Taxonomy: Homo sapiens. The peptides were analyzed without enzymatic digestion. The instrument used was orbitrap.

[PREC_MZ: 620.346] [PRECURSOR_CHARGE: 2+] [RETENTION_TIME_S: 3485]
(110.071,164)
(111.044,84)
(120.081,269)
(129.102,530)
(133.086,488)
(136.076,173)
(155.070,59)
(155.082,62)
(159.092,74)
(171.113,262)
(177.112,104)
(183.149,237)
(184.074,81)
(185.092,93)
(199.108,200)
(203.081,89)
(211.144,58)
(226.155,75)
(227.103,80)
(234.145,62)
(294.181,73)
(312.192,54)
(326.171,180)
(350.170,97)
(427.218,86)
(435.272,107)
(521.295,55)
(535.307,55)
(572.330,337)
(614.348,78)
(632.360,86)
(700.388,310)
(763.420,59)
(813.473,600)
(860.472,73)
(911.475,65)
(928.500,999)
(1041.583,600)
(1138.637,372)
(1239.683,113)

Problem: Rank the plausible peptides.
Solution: {"TPLDLQHRLF": 0.99}

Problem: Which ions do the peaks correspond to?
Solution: 435.272: y(3), 572.330: y(4), 700.388: y(5), 813.473: y(6), 928.500: y(7), 1041.583: y(8), 521.295: y(8)(2+), 1138.637: y(9), 199.108: b(2), 312.192: b(3), 427.218: b(4), 911.475: y(7)-17, 294.181: b(3)-18, 171.113: a(2), 1239.683: precursor, 183.149: internal PL-28, 211.144: internal PL, 326.171: internal PLD, 535.307: internal LQHR, 110.071: imm. H, 120.081: imm. F

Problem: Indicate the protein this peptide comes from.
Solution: Chitobiosyldiphosphodolichol beta-mannosyltransferase (ALG1, Q9BT22), residues 225 to 234.